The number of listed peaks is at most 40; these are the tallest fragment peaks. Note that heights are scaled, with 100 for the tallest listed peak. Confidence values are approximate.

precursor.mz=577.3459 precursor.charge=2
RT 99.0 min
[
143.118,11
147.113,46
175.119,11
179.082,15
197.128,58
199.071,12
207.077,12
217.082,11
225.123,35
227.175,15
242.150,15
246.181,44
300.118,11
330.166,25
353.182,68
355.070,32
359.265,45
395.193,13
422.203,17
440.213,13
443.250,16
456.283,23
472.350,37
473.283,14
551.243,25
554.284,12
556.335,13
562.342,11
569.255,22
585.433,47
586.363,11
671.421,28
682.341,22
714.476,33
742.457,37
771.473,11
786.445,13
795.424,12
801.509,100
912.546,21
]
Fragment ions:
y1: 147.113
a2: 197.128
int(SE-H2O): 199.071
int(SE): 217.082
b2: 225.123
int(LL): 227.175
int(LQ): 242.150
y2: 246.181
int(SEL): 330.166
b3: 353.182
y3: 359.265
b4-H2O: 422.203
b4: 440.213
int(SELL): 443.250
y8-H2O²⁺: 456.283
y4: 472.350
b5-H2O: 551.243
b5: 569.255
y5: 585.433
b6: 682.341
y6: 714.476
b7: 795.424
y7: 801.509
y8-NH3: 912.546
Shortlist: {"[-17.0265]-QLQSELLLVK": "99%"}
PTMs: cyclisation to pyroglutamate on the N-terminus
Theoretical neutral mass: 1152.6754 Da
Precursor mass error: +1.6 ppm
Matched intensity: 75%
Bond coverage: 8 of 9
Source protein: Pericentrin (PCNT, O95613)
Observed mass: 1152.677 Da
Stretches of unproven order: Q1-L2

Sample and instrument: The sample analysed here came from Homo sapiens. Sample conditions: strain: NB4; material: cells; medium: RPMI-1640; method: label-free nanoLC-MS/MS, Q Exactive, Top10 HCD. Enzymatic digestion was performed using trypsin. The data were collected using HCD fragmentation.